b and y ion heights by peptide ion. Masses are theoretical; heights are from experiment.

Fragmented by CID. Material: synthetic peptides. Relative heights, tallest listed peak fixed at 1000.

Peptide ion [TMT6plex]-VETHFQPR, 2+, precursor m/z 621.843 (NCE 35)
mz=971.515 int=1000 <b6+> / mz=785.405 int=730 <y6+> / mz=458.281 int=720 <b2+> /
mz=914.448 int=680 <y7+> / mz=843.456 int=520 <b5+> / mz=696.388 int=370 <b4+> /
mz=329.239 int=320 <b1+> / mz=486.261 int=320 <b6++> / mz=272.172 int=270 <y2+> /
mz=684.358 int=270 <y5+> / mz=559.329 int=260 <b3+> / mz=547.299 int=250 <y4+> /
mz=348.698 int=150 <b4++> / mz=400.230 int=140 <y3+> / mz=422.232 int=140 <b5++> /
mz=1068.568 int=130 <b7+> / mz=534.787 int=80 <b7++> / mz=457.728 int=50 <y7++> /
mz=175.119 int=30 <y1+> / mz=393.206 int=10 <y6++>

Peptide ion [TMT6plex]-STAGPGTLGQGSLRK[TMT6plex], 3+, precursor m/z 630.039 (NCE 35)
mz=700.383 int=1000 <b6+> / mz=546.308 int=732 <b4+> / mz=786.457 int=662 <y14++> /
mz=376.276 int=578 <y1+> / mz=735.933 int=549 <y13++> / mz=671.904 int=535 <y11++> /
mz=489.287 int=507 <b3+> / mz=801.430 int=507 <b7+> / mz=418.250 int=338 <b2+> /
mz=974.594 int=282 <y7+> / mz=317.202 int=268 <b1+> / mz=914.514 int=239 <b8+> /
mz=756.920 int=225 <b14++> / mz=487.801 int=211 <y7++> / mz=789.514 int=211 <y5+> /
mz=544.343 int=183 <y8++> / mz=971.536 int=155 <b9+> / mz=594.867 int=113 <y9++> /
mz=395.261 int=99 <y5++> / mz=1087.678 int=85 <y8+> / mz=459.290 int=70 <y6++> /
mz=532.377 int=70 <y2+> / mz=917.573 int=70 <y6+> / mz=1099.594 int=70 <b10+> /
mz=323.234 int=56 <y3++> / mz=732.493 int=56 <y4+> / mz=1188.726 int=56 <y9+> /
mz=1243.648 int=56 <b12+> / mz=1245.748 int=56 <y10+> / mz=1342.800 int=56 <y11+> /
mz=366.750 int=42 <y4++> / mz=1399.822 int=42 <y12+> / mz=188.642 int=28 <y1++> /
mz=643.361 int=28 <b5+> / mz=645.461 int=28 <y3+> / mz=1156.616 int=28 <b11+> /
mz=1356.732 int=28 <b13+> / mz=266.692 int=14 <y2++>

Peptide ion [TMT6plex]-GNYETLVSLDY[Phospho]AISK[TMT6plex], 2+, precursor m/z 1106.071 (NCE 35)
mz=1006.541 int=1000 <b7+> / mz=1205.602 int=700 <y8+> / mz=376.276 int=550 <y1+> /
mz=890.459 int=500 <y5+> / mz=907.472 int=470 <b6+> / mz=1321.684 int=440 <b10+> /
mz=1005.486 int=340 <y6+> / mz=1304.670 int=320 <y9+> / mz=693.341 int=280 <b4+> /
mz=1417.754 int=270 <y10+> / mz=794.388 int=260 <b5+> / mz=1206.657 int=260 <b9+> /
mz=962.979 int=220 <y14++> / mz=463.308 int=170 <y2+> / mz=759.905 int=140 <y11++> /
mz=1093.573 int=130 <b8+> / mz=1118.570 int=120 <y7+> / mz=1518.802 int=120 <y11+> /
mz=1835.867 int=120 <b14+> / mz=824.426 int=100 <y12++> / mz=1748.835 int=90 <b13+> /
mz=576.392 int=80 <y3+> / mz=647.429 int=80 <y4+> / mz=1635.750 int=80 <b12+> /
mz=564.298 int=70 <b3+> / mz=401.235 int=50 <b2+> / mz=1564.713 int=50 <b11+> /
mz=709.381 int=30 <y10++> / mz=1647.844 int=20 <y12+> / mz=1810.908 int=20 <y13+> /
mz=1924.951 int=10 <y14+>

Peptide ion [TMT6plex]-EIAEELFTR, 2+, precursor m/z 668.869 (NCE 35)
mz=801.419 int=1000 <b5+> / mz=536.319 int=880 <y4+> / mz=914.503 int=620 <b6+> /
mz=978.525 int=540 <y8+> / mz=359.213 int=420 <b1+> / mz=865.441 int=420 <y7+> /
mz=1061.572 int=330 <b7+> / mz=543.334 int=300 <b3+> / mz=472.297 int=270 <b2+> /
mz=1162.619 int=140 <b8+> / mz=794.404 int=110 <y6+> / mz=672.377 int=100 <b4+> /
mz=423.235 int=60 <y3+> / mz=276.167 int=40 <y2+> / mz=665.362 int=30 <y5+>

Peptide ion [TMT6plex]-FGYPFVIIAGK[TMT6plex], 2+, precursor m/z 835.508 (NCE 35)
mz=1073.692 int=1000 <y8+> / mz=597.323 int=720 <b3+> / mz=434.260 int=280 <b2+> /
mz=617.418 int=280 <y4+> / mz=730.502 int=270 <y5+> / mz=504.334 int=260 <y3+> /
mz=433.297 int=240 <y2+> / mz=940.513 int=230 <b6+> / mz=1053.597 int=230 <b7+> /
mz=1166.681 int=160 <b8+> / mz=1293.777 int=150 <y10+> / mz=1237.718 int=140 <b9+> /
mz=377.239 int=130 <b1+> / mz=1294.740 int=120 <b10+> / mz=841.445 int=90 <b5+> /
mz=376.276 int=80 <y1+> / mz=1236.755 int=60 <y9+> / mz=618.881 int=50 <y9++> /
mz=829.571 int=50 <y6+> / mz=976.639 int=50 <y7+> / mz=694.376 int=20 <b4+>

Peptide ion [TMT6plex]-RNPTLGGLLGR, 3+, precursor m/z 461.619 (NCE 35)
mz=572.352 int=1000 <y6+> / mz=576.359 int=701 <b9++> / mz=604.869 int=636 <b10++> /
mz=519.817 int=493 <b8++> / mz=685.436 int=493 <y7+> / mz=250.661 int=416 <b2++> /
mz=883.536 int=325 <y9+> / mz=349.711 int=312 <b4++> / mz=515.330 int=221 <y5+> /
mz=193.639 int=208 <b1++> / mz=406.253 int=182 <b5++> / mz=434.764 int=169 <b6++> /
mz=175.119 int=143 <y1+> / mz=345.224 int=143 <y3+> / mz=442.272 int=65 <y9++> /
mz=232.140 int=52 <y2+> / mz=925.542 int=52 <b7+> / mz=173.116 int=39 <y3++> /
mz=343.221 int=39 <y7++> / mz=386.271 int=39 <b1+> / mz=786.483 int=39 <y8+> /
mz=1038.626 int=39 <b8+> / mz=229.658 int=26 <y4++> / mz=299.187 int=26 <b3++> /
mz=393.745 int=26 <y8++> / mz=463.274 int=26 <b7++> / mz=500.314 int=26 <b2+> /
mz=698.415 int=26 <b4+> / mz=997.579 int=26 <y10+> / mz=597.367 int=13 <b3+>

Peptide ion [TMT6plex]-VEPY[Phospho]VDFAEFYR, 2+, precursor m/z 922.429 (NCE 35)
mz=1386.577 int=1000 <y10+> / mz=832.399 int=970 <y6+> / mz=458.281 int=730 <b2+> /
mz=1012.459 int=590 <b6+> / mz=329.239 int=290 <b1+> / mz=474.217 int=180 <y7++> /
mz=897.432 int=180 <b5+> / mz=798.364 int=170 <b4+> / mz=685.330 int=150 <y5+> /
mz=1359.607 int=150 <b9+> / mz=485.251 int=140 <y3+> / mz=1289.524 int=140 <y9+> /
mz=1515.619 int=140 <y11+> / mz=1159.527 int=130 <b7+> / mz=555.334 int=120 <b3+> /
mz=1046.494 int=120 <y8+> / mz=947.426 int=100 <y7+> / mz=693.792 int=80 <y10++> /
mz=614.293 int=60 <y4+> / mz=1230.565 int=60 <b8+> / mz=1669.739 int=60 <b11+> /
mz=1506.676 int=50 <b10+> / mz=758.313 int=40 <y11++> / mz=338.182 int=30 <y2+> /
mz=523.751 int=30 <y8++> / mz=416.703 int=20 <y6++> / mz=645.266 int=20 <y9++>

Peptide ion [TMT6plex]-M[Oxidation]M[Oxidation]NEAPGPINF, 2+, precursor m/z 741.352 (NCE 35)
mz=838.364 int=1000 <b5+> / mz=644.340 int=770 <y6+> / mz=767.327 int=60 <b4+> /
mz=715.377 int=50 <y7+> / mz=1202.575 int=50 <b9+> / mz=992.438 int=40 <b7+> /
mz=280.129 int=20 <y2+> / mz=490.266 int=20 <y4+>

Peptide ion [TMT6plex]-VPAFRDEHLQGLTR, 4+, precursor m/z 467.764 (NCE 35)
mz=591.317 int=1000 <b8++> / mz=446.272 int=580 <y4+> / mz=458.266 int=550 <b6++> /
mz=574.331 int=370 <y5+> / mz=394.547 int=230 <b8+++> / mz=522.787 int=190 <b7++> /
mz=647.859 int=180 <b9++> / mz=344.211 int=120 <y6++> / mz=474.928 int=110 <b10+++> /
mz=432.242 int=90 <b9+++> / mz=477.262 int=90 <y8++> / mz=687.415 int=90 <y6+> /
mz=493.935 int=70 <b11+++> / mz=329.239 int=50 <b1+> / mz=412.741 int=40 <y7++> /
mz=276.167 int=30 <y2+> / mz=389.251 int=30 <y3+> / mz=497.328 int=30 <b3+> /
mz=175.119 int=20 <y1+> / mz=287.669 int=20 <y5++> / mz=400.753 int=20 <b5++> /
mz=426.291 int=20 <b2+> / mz=531.630 int=20 <b12+++> / mz=534.775 int=10 <y9++> /
mz=565.312 int=10 <b13+++> / mz=770.405 int=10 <y13++>

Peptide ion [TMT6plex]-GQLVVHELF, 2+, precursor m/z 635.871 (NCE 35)
mz=496.790 int=1000 <b7++> / mz=553.332 int=700 <b8++> / mz=726.471 int=260 <b5+> /
mz=432.269 int=240 <b6++> / mz=545.272 int=80 <y4+> / mz=863.530 int=60 <b6+> /
mz=528.334 int=30 <b3+> / mz=644.340 int=10 <y5+>

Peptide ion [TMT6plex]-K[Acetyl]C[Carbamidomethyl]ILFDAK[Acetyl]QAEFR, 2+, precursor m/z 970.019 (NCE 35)
mz=891.468 int=1000 <y7+> / mz=1048.570 int=790 <b6+> / mz=786.474 int=270 <b4+> /
mz=1153.564 int=230 <y9+> / mz=1266.648 int=220 <y10+> / mz=560.306 int=210 <b2+> /
mz=673.390 int=210 <b3+> / mz=400.276 int=170 <b1+> / mz=1539.762 int=170 <y12+> /
mz=1006.495 int=160 <y8+> / mz=933.543 int=150 <b5+> / mz=322.187 int=110 <y2+> /
mz=645.360 int=110 <b8++> / mz=1289.713 int=100 <b8+> / mz=1119.607 int=90 <b7+> /
mz=1379.732 int=90 <y11+> / mz=1617.851 int=90 <b11+> / mz=820.431 int=60 <y6+> /
mz=1417.771 int=60 <b9+> / mz=650.326 int=50 <y5+> / mz=744.908 int=40 <b10++> /
mz=1488.808 int=40 <b10+> / mz=522.267 int=30 <y4+> / mz=1764.919 int=30 <b12+> /
mz=451.230 int=20 <y3+> / mz=633.828 int=20 <y10++>